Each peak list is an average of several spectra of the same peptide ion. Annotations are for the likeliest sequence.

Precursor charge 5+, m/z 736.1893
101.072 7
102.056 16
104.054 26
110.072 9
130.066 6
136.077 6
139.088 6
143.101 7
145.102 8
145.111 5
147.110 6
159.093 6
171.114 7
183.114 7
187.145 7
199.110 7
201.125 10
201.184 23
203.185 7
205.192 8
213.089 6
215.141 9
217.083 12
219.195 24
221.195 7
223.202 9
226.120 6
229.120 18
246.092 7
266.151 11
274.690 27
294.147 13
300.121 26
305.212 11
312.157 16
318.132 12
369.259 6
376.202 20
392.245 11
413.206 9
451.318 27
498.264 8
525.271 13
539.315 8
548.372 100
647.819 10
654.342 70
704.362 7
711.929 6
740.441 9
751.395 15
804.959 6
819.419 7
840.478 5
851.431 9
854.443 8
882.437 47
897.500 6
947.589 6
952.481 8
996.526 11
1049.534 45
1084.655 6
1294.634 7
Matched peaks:
| m/z | ion |
|---|---|
| 451.318 | y1 |
| 548.372 | y2 |
| 274.690 | y2++ |
| 947.589 | y6 |
| 1084.655 | y7 |
| 711.929 | y10++ |
| 740.441 | y11++ |
| 804.959 | y12++ |
| 840.478 | y13++ |
| 897.500 | y14++ |
| 392.245 | b1 |
| 539.315 | b2 |
| 654.342 | b3 |
| 751.395 | b4 |
| 882.437 | b5 |
| 1294.634 | b9-H2O |
| 854.443 | a5 |
| 183.114 | internal IS-H2O |
| 187.145 | internal TL-CO |
| 201.125 | internal IS |
| 213.089 | internal DP |
| 215.141 | internal TL |
| 217.083 | internal SE |
| 226.120 | internal PQ |
| 229.120 | internal VE |
| 246.092 | internal MN |
| 300.121 | internal SET-H2O |
| 318.132 | internal SET |
| 101.072 | immonium Q |
| 102.056 | immonium E |
| 104.054 | immonium M |
| 110.072 | immonium H |
| 305.212 | cleaved tag |
Candidates:
1) [iTRAQ8plex]-SFDPMISETLVEVMNAEGPQLHTNAIPK[iTRAQ8plex] (99%)
Molecular formula: C148[13C]14H262N40[15N]2O50S2
Intensity explained: 62%
Source protein: Glutathione reductase (gor, P06715)
Residues: 205-232
Protein's organism: Escherichia coli

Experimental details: organism=Escherichia coli. MS2 fragmentation method: HCD.